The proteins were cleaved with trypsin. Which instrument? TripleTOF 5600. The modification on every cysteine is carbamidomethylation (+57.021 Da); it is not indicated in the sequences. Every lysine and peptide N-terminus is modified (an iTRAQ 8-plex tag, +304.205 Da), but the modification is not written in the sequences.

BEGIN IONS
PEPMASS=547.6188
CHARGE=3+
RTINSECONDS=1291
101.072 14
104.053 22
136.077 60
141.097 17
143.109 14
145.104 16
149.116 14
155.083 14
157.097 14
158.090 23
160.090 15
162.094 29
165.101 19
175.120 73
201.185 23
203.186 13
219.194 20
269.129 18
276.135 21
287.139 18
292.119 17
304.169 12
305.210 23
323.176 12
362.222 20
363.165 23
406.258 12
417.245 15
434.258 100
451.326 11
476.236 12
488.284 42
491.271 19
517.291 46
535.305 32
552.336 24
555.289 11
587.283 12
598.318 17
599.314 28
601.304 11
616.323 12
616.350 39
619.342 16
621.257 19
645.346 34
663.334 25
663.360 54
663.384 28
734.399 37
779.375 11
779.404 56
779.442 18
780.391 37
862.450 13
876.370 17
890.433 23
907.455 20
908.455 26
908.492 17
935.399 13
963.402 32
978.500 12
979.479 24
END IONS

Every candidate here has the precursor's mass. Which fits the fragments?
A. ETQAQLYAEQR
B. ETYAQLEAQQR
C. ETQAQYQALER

C.

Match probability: 99%
Annotation: 101.07 -> imm Q, 136.08 -> imm Y, 158.09 -> y_1-NH3, 175.12 -> y_1, 287.14 -> y_2-NH3, 305.21 -> whole tag, 363.17 -> internal AQY, 406.26 -> a_1, 417.25 -> y_3, 434.26 -> b_1, 488.28 -> y_4, 517.29 -> b_2-H2O, 535.31 -> b_2, 599.31 -> y_5-NH3, 616.35 -> y_5, 645.35 -> b_3-H2O, 663.36 -> b_3, 734.40 -> b_4, 779.40 -> y_6, 862.45 -> b_5, 890.43 -> y_7-NH3, 907.46 -> y_7, 978.50 -> y_8